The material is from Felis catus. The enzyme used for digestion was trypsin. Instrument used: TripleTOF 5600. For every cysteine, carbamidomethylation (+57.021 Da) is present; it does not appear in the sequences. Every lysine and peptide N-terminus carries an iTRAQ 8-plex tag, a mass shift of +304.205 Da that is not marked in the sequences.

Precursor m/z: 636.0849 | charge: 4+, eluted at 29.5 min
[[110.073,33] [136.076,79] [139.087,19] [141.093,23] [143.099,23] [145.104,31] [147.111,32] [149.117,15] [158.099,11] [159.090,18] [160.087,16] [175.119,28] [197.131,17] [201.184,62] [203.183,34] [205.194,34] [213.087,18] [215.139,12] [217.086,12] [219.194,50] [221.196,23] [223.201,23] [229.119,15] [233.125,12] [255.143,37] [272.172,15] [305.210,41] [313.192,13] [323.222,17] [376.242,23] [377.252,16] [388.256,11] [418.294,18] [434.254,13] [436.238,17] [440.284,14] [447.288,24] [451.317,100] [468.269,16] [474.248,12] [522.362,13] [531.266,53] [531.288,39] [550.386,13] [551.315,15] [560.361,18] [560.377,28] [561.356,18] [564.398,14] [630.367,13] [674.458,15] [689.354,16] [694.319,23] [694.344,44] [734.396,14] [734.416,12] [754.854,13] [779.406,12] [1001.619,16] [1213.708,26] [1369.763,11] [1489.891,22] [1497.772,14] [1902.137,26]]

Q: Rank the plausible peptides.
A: YKTPDFESTGLYGAMPR (near certain, 99%)

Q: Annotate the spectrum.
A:
136.076 immonium Y
175.119 y1
229.119 y4-NH3++
255.143 y2-NH3
272.172 y2
305.210 tag ion
440.284 a1
468.269 b1
474.248 y4
531.266 y5
694.344 y6
1001.619 b3
1213.708 b5